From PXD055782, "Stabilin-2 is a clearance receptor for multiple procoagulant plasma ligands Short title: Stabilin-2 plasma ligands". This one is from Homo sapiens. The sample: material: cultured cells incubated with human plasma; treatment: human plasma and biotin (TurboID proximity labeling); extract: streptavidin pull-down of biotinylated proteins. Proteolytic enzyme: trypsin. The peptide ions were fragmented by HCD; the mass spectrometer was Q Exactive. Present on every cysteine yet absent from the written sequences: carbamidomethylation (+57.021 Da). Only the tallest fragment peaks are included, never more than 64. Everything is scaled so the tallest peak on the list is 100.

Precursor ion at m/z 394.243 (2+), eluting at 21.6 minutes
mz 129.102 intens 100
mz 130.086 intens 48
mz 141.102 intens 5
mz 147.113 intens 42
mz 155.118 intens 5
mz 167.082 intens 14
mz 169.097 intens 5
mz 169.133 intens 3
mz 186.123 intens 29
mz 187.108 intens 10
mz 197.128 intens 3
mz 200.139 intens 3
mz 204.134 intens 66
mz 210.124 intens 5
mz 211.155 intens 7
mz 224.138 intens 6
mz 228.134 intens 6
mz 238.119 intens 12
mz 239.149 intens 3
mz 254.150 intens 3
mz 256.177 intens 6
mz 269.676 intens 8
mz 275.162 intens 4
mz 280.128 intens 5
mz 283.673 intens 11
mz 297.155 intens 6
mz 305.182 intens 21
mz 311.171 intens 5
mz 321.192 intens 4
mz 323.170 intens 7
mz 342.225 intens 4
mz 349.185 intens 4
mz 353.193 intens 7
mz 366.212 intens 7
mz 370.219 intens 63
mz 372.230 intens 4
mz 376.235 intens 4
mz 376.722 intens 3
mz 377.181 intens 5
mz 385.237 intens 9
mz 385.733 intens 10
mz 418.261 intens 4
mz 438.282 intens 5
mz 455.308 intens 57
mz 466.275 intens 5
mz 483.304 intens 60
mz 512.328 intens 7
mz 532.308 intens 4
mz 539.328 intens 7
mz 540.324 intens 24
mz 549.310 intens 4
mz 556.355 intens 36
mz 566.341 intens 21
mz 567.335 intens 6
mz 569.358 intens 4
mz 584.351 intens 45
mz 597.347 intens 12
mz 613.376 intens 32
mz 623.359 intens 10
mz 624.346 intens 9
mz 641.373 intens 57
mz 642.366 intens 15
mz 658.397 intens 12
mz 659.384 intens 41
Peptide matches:
* RVNLTGK (prob. 99%)
PTMs: none
Bonds covered: 5 of 6
From protein: Biotin--protein ligase (HLCS, P50747)
Location: 154-160
Taxon: Homo sapiens
Precursor neutral mass: 786.471 Da
Stretches of unproven order: R1-V2
What each peak is: {"y1-H2O": 129.10, "y1-NH3": 130.09, "y1": 147.11, "y2-H2O": 186.12, "y2-NH3": 187.11, "int. NL-CO": 200.14, "y2": 204.13, "int. NL": 228.13, "b2-NH3": 239.15, "b2": 256.18, "b5-H2O^2": 283.67, "y3": 305.18, "b6^2": 321.19, "a3": 342.23, "b3-NH3": 353.19, "b3": 370.22, "precursor-H2O^2": 385.24, "precursor-NH3^2": 385.73, "a4": 455.31, "b4-NH3": 466.28, "b4": 483.30, "y5": 532.31, "a5": 556.36, "b5-H2O": 566.34, "b5": 584.35, "a6": 613.38, "b6-H2O": 623.36, "b6-NH3": 624.35, "b6": 641.37}